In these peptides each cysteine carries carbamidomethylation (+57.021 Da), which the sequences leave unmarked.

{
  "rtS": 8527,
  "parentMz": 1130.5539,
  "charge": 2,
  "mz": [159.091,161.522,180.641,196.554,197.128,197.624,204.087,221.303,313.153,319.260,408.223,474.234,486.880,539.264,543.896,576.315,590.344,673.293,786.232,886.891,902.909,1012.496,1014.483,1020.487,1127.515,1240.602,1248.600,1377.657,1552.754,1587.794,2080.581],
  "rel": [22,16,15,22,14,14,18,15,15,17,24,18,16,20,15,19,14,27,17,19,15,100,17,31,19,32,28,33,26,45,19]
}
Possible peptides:
1. LSGDWNPLHIDPSFAAMGGFK: 90%
Elemental formula: C104H150N26O29S
Calculated mass: 2259.0783 Da
Mass error: +6.6 ppm
Matched intensity: 58%
Cleavages seen: 7 of 20
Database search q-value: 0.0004
Source protein: Peroxisomal multifunctional enzyme type 2 (HSD17B4, A0A671UV56)
Residues: 506-526
Taxon: Sparus aurata
Stretches of unproven order: L1-N6, P7-L8, P12-A16, G18-K21
Interpreted peaks: imm(W) = 159.09 | y_4 = 408.22 | int PSFAA = 474.23 | y_5 = 539.26 | int PLHID = 576.32 | b_6 = 673.29 | y_10 = 1012.50 | b_9 = 1020.49 | y_11 = 1127.52 | y_12 = 1240.60 | b_11 = 1248.60 | y_13 = 1377.66 | y_15 = 1587.79

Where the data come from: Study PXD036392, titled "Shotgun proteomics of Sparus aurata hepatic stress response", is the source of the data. Taxonomy: Sparus aurata. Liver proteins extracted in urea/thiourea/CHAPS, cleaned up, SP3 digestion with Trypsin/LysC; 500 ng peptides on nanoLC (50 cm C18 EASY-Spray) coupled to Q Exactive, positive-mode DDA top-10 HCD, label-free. Sample conditions: material: liver; trial: net handling; time: 45 days. For digestion, trypsin was used. The mass spectrometer was Q Exactive.